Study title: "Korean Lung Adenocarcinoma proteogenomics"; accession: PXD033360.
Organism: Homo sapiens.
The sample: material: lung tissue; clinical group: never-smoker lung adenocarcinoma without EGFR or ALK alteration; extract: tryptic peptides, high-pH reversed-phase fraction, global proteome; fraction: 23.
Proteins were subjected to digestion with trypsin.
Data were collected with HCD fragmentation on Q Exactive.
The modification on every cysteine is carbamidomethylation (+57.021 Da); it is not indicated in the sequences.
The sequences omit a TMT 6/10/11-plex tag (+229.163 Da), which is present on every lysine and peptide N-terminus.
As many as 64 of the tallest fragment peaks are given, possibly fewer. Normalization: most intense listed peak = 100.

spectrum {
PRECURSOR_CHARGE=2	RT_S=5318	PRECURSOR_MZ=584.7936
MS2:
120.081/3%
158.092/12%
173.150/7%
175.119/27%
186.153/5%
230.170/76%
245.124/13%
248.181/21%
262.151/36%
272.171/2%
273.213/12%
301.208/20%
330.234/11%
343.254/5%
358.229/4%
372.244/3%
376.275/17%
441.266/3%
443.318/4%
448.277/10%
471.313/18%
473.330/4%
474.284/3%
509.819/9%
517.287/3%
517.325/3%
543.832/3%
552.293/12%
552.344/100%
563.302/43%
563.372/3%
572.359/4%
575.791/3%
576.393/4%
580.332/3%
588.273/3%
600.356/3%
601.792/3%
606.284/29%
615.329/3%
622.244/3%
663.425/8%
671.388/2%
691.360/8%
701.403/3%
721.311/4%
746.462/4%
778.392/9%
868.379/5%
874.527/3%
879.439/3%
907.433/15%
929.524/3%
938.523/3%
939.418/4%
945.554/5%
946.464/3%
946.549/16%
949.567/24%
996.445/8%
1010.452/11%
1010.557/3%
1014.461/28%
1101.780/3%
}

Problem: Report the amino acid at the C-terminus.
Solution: Arginine (R).

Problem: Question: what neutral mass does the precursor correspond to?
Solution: The expression (m/z − 1.00728) × 2 evaluates to 1167.573 Da.

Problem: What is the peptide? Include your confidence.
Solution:
1. AFDQSESR (confidence 99%)

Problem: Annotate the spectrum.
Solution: 120.081 = imm F | 158.092 = y1-NH3 | 175.119 = y1 | 230.170 = tag ion | 245.124 = y2-NH3 | 262.151 = y2 | 273.213 = a1 | 301.208 = b1 | 448.277 = b2 | 563.302 = b3 | 575.791 = precursor-H2O²⁺ | 588.273 = y5-H2O | 606.284 = y5 | 691.360 = b4 | 721.311 = y6 | 778.392 = b5 | 868.379 = y7 | 879.439 = a6 | 907.433 = b6